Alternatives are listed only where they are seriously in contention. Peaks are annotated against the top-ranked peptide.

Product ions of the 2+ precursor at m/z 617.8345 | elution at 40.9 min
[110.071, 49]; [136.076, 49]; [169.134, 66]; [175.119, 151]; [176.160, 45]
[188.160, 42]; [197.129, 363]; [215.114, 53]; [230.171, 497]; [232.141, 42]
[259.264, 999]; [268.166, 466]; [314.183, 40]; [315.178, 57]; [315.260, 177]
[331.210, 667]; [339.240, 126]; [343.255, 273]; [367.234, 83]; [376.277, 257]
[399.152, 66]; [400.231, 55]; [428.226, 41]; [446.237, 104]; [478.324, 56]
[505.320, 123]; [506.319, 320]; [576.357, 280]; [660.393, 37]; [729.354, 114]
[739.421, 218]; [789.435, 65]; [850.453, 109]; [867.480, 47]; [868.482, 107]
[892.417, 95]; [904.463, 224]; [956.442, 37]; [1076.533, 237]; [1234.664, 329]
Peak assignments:
y1+: 175.119
y2+: 232.141
y3+: 331.210
y4+: 446.237
y7+: 729.354
y8+: 892.417
b1+: 343.255
b2+: 506.319
b4+: 660.393
b5+: 789.435
b6+: 904.463
y2-NH3+: 215.114
y3-NH3+: 314.183
y4-H2O+: 428.226
a1+: 315.260
a2+: 478.324
precursor+: 1234.664
int(PGEN[Deamidated]): 399.152
imm(Y): 136.076
cleaved tag: 230.171
Best hit: [TMT6plex]-IYPGEN[Deamidated]VGR, probability 99%
Mods: a TMT 6/10/11-plex tag on the N-terminus and deamidation on N6
Theoretical neutral mass: 1233.6556 Da
Error: -1.0 ppm
Intensity explained: 47%
Source protein: Large ribosomal subunit protein bL27 (rpmA, P05657)
Protein positions: 53-61
Order taken from the database: P3-G4

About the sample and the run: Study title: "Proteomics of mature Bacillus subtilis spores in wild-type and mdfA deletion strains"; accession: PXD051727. The specimen is from Bacillus subtilis PY79. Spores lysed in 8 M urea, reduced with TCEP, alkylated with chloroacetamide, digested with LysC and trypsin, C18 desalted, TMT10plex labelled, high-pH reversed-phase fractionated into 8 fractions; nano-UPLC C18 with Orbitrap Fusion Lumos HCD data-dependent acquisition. The sample: strain: PY79; material: mature spores; extract: high pH reversed-phase peptide fraction; fraction: 2. Cleaved with trypsin.